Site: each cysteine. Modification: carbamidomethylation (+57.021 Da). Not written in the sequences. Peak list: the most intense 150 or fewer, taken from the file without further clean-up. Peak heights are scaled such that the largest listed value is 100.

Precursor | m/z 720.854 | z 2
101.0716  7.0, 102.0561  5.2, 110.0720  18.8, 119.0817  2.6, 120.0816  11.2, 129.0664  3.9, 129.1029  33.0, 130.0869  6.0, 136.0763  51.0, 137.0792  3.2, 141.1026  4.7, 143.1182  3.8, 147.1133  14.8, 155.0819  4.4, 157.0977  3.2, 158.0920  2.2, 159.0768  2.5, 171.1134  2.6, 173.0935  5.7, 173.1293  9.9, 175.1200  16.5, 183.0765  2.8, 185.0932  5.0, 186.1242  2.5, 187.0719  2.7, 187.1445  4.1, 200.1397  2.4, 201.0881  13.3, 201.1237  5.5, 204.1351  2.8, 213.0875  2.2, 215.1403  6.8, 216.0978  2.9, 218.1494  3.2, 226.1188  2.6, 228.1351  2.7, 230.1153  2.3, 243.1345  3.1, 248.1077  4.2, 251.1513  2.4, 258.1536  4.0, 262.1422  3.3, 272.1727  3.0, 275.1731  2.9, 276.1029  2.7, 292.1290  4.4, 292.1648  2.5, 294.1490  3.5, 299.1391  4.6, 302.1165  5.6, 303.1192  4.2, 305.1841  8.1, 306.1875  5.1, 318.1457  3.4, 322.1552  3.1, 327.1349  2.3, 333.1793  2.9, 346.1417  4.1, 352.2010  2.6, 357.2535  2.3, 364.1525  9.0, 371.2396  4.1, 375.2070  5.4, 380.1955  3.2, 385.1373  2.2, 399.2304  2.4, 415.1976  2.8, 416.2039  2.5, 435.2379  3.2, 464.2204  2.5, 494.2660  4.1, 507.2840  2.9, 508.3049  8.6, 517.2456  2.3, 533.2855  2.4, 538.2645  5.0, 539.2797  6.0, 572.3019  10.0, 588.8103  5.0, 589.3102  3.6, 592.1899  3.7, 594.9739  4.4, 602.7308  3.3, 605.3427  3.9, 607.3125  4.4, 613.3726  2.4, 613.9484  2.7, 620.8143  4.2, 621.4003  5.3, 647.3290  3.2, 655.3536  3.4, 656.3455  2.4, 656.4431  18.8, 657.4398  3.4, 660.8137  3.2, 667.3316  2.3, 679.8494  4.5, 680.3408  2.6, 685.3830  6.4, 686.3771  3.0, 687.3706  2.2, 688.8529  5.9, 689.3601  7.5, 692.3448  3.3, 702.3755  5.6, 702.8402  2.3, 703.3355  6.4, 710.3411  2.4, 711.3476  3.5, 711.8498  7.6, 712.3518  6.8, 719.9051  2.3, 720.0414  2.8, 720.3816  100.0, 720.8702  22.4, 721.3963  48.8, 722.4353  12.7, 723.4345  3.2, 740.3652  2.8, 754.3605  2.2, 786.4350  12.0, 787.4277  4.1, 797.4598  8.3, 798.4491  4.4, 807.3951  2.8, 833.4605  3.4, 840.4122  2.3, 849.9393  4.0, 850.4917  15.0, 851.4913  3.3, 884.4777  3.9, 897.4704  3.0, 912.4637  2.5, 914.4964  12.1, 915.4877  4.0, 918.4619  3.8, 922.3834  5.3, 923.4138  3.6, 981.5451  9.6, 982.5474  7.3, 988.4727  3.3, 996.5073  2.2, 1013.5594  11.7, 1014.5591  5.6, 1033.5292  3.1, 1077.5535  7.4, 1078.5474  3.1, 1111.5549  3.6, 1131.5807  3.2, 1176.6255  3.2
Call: EAYYQTLHLM[+15.9949]R [very high]
Mods: oxidation on M10
Elemental formula: C64H97N17O19S
Theoretical neutral mass: 1439.6867 Da
Bond coverage: 9 of 10
Source protein: Serine/threonine-protein kinase RIO3 (RIOK3, O14730)
Protein positions: 384-394
Taxon: Homo sapiens
Measured neutral mass: 1439.693 Da
Residues whose order the peaks leave open: E1-A2
Peaks accounted for: [(101.0716, "Imm-Q"), (102.0561, "a1"), (110.0720, "Imm-H"), (136.0763, "Imm-Y"), (137.0792, "Imm-Y M+1"), (158.0920, "y1-NH3"), (173.0935, "a2"), (175.1200, "y1"), (183.0765, "b2-H2O"), (201.0881, "b2"), (322.1552, "y2"), (346.1417, "b3-H2O"), (352.2010, "internal-TLH"), (364.1525, "b3"), (371.2396, "y3-CH4SO"), (435.2379, "y3"), (507.2840, "y8-CH4SO++"), (508.3049, "y4-CH4SO"), (539.2797, "y8++"), (572.3019, "y4"), (620.8143, "y9++"), (647.3290, "y10-H2O++"), (685.3830, "y5"), (688.8529, "precursor-CH4SO++"), (689.3601, "precursor-CH4SO++ M+1"), (711.8498, "precursor-H2O++"), (712.3518, "precursor-H2O++ M+1"), (722.4353, "y6-CH4SO"), (723.4345, "y6-CH4SO M+1"), (786.4350, "y6"), (850.4917, "y7-CH4SO"), (851.4913, "y7-CH4SO M+1"), (897.4704, "y7-NH3"), (914.4964, "y7"), (988.4727, "b8-H2O"), (1013.5594, "y8-CH4SO"), (1014.5591, "y8-CH4SO M+1"), (1077.5535, "y8"), (1078.5474, "y8 M+1"), (1176.6255, "y9-CH4SO")]

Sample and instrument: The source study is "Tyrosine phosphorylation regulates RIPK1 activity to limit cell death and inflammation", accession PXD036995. Taxon: Homo sapiens. The study asks how tyrosine phosphorylation of RIPK1 regulates TNF-induced cell death and inflammation. For the proteomics part, Flag-tagged human RIPK1 was overexpressed in HEK293T cells and immunoprecipitated to identify associated proteins, including candidate kinases, by LC-MS/MS of excised gel bands. The sample: strain: HEK293T; material: cells; genotype: overexpression of Flag-tagged human RIPK1; treatment: anti-Flag pull-down of Flag-RIPK1; extract: anti-Flag immunoprecipitate, in-gel tryptic digest. Digest: trypsin. Instrument used: Orbitrap Fusion. Fragmentation used: HCD.